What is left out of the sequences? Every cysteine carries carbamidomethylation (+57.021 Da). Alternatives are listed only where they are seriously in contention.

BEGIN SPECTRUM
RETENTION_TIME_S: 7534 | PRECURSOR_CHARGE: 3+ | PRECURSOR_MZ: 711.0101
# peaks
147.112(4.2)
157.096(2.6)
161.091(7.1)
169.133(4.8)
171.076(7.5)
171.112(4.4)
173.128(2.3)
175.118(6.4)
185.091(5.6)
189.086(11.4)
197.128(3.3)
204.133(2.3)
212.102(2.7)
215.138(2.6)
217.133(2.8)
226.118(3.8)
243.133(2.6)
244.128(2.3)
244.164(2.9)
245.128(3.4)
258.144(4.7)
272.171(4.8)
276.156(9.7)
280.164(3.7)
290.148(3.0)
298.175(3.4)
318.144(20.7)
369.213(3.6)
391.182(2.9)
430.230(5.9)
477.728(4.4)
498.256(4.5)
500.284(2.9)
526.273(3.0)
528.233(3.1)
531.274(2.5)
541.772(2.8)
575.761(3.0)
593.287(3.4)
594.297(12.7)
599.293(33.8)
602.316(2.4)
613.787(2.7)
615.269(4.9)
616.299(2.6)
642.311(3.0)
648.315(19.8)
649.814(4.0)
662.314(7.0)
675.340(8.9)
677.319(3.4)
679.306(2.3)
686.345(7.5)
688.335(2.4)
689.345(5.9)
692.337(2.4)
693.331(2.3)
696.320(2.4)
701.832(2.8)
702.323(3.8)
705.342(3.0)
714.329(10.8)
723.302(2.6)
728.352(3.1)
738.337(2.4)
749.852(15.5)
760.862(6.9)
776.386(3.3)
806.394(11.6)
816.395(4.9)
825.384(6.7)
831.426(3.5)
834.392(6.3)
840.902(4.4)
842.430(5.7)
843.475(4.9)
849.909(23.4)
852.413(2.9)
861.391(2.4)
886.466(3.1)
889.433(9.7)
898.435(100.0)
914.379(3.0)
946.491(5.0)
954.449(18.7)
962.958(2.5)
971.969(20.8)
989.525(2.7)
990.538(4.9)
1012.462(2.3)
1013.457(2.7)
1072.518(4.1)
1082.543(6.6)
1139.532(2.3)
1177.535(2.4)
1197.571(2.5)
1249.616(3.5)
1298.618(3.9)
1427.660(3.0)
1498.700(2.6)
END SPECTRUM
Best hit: STFPSLAETDKPELSHDEK
Chance of being right: 99%
Competing matches: none in contention
Molecular formula: C92H143N23O35 | Precursor error: -1.5 ppm | Share of listed intensity explained: 65%
Labelled peaks: y1 = 147.112, int PS-CO = 157.096, a2 = 161.091, b2-H2O = 171.076, int PS = 185.091, b2 = 189.086, int EL-CO = 215.138, int EL = 243.133, int DK = 244.128, y2-H2O = 258.144, y2 = 276.156, int PSL-H2O = 280.164, int PSL = 298.175, b3-H2O = 318.144, int PSLA = 369.213, y3 = 391.182, y8^2 = 477.728, int PSLAE = 498.256, y9^2 = 541.772, y10^2 = 599.293, y5 = 615.269, y17^3 = 648.315, y11^2 = 649.814, int PELSHD = 679.306, b7-H2O = 686.345, b13-H2O^2 = 693.331, y12^2 = 714.329, y6 = 728.352, y13^2 = 749.852, y14^2 = 806.394, y15-H2O^2 = 840.902, y15^2 = 849.909, y16-H2O^2 = 889.433, y16^2 = 898.435, y8 = 954.449, y17-H2O^2 = 962.958, y17^2 = 971.969, y9 = 1082.543, y10 = 1197.571, y11 = 1298.618, y12 = 1427.660, y13 = 1498.700
Likely also present: FPYTTQM(+15.99)EGPNYSATPEGK (3+, m/z 711.98): y2 = 204.133, b2 = 245.128, y4 = 430.230, y5 = 531.274, y6 = 602.316, y7 = 689.345

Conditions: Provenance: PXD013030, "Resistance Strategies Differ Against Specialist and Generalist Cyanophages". Sample conditions: organism: Synechococcus; treatment: cyanophage infection. Enzyme used for proteolysis: trypsin. Acquired on Q Exactive with HCD.